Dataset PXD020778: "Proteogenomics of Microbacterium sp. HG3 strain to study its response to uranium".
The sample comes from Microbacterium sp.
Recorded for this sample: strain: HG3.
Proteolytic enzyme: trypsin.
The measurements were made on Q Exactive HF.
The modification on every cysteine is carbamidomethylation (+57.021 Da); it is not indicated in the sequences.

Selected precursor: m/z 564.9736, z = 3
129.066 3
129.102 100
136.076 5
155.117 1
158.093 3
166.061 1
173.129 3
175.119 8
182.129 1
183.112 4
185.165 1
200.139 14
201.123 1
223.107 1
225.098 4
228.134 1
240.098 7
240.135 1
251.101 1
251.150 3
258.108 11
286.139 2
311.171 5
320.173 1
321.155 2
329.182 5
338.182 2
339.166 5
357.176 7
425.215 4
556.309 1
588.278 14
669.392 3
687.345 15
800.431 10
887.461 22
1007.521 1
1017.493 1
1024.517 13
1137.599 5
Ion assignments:
ion	m/z
y1	175.119
y2	338.182
y3	425.215
y4	588.278
y5	687.345
y6	800.431
y7	887.461
y8	1024.517
y9	1137.599
b2	200.139
b3	329.182
b5	556.309
b6	669.392
y1-NH3	158.093
y2-H2O	320.173
y2-NH3	321.155
b2-H2O	182.129
b2-NH3	183.112
b3-H2O	311.171
int SL-CO	173.129
int SL	201.123
int YS-CO	223.107
int HS	225.098
int QV	228.134
int EQ-H2O	240.098
int YS	251.101
int IH	251.150
int EQ	258.108
int EQV-H2O	339.166
int EQV	357.176
immonium Y	136.076
Call: AKEQVIHSLVYSYR
ID confidence: 99%
Could also be: none in contention
Modified residues: none
Bond coverage: 11 of 13
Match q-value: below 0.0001